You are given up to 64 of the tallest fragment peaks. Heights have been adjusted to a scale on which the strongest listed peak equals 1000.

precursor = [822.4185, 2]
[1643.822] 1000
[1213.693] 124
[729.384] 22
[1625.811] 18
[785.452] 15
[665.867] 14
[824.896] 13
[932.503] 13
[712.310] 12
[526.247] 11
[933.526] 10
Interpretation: ADEDPALFHSVK[hydroxyisobutyryl]TK
Confidence: 0.35
Measured neutral mass: 1642.822 Da
Peak labels:
[1643.822] 1000 p
[1213.693] 124 y10
[729.384] 22 y12++
[1625.811] 18 none
[785.452] 15 y6
[665.867] 14 none
[824.896] 13 none
[932.503] 13 none
[712.310] 12 b7
[526.247] 11 none
[933.526] 10 none

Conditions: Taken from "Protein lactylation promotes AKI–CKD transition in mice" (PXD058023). Organism of origin: Mus musculus. Sample details: material: kidney. The protease here was trypsin. MS used: timsTOF Pro. Processing: isotope clusters collapsed and converted to charge 1; other peaks left as measured.